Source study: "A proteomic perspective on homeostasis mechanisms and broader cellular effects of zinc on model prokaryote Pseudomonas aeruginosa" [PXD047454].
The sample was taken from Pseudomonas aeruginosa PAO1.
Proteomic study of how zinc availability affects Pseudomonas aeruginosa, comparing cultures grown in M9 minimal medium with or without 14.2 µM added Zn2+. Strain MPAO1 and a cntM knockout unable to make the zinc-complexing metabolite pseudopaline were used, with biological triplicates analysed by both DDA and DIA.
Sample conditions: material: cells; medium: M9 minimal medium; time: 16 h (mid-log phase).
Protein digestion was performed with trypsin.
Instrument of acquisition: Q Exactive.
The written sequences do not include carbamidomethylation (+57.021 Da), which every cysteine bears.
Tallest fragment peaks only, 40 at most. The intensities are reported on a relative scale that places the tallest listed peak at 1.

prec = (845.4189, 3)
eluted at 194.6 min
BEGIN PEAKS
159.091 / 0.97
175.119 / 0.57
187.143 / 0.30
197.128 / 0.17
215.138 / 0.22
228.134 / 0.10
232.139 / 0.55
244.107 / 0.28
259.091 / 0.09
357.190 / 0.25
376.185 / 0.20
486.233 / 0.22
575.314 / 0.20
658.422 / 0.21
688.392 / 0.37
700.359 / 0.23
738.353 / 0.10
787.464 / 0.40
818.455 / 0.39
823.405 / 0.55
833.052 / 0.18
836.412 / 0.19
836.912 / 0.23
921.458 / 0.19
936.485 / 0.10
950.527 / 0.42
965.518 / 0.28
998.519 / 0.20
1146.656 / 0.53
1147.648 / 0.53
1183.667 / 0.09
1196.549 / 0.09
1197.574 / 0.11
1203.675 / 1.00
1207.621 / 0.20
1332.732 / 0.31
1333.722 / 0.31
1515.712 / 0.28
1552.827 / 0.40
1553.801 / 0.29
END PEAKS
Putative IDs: {"LNQGALSQADESLNQFCSILIGR": "90%"}
Theoretical neutral mass: 2533.2595 Da | Precursor error: -9.7 ppm | Backbone bonds with an ion: 7 of 22 | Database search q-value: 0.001 | From protein: DNA 3'-5' helicase II (PA1372, Q9I3X2) | Precursor neutral mass: 2533.235 Da | Residues the ladder does not order: L1-N2, Q3-L13, N14-Q15, S18-I21
Peak assignments:
y1	175.12
y2	232.14
y7	818.46
y8	965.52
y6	658.42
y10	1207.62
b2	228.13
b12-H2O	1196.55